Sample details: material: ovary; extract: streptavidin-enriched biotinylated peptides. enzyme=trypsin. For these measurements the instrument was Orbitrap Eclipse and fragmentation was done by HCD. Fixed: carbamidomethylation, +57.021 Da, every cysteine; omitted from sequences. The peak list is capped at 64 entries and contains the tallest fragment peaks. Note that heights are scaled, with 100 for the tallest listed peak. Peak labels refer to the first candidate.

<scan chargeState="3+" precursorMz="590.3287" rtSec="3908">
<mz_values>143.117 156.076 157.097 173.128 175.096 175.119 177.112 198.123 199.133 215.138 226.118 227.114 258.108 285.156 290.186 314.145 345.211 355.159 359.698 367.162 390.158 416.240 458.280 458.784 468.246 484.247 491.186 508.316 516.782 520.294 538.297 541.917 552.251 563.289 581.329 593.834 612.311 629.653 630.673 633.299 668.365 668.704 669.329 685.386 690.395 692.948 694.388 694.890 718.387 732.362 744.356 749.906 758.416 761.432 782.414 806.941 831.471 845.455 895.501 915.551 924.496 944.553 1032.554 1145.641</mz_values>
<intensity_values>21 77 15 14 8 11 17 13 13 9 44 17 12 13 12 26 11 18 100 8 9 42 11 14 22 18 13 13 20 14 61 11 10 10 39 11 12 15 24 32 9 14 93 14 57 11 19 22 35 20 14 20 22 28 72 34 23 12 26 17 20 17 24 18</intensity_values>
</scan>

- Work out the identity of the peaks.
  y1 156.076, y2 227.114, y3 314.145, y5 484.247, y6 612.311, y7 669.329, y8 782.414, y9 895.501, y10 1032.554, y10^2 516.782, y11 1145.641, y13^2 694.388, y14^2 758.416, y15^2 806.941, y15^3 538.297, b2 157.097, y13-H2O^2 685.386, y14-NH3^2 749.906, int(PQE) 355.159, int(PQEI) 468.246, int(PQEII) 581.329, int(PQEIIH) 718.387, y13^2 M+1 694.890

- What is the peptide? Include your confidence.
  GVPQEIIHLIGQGISAH [99%]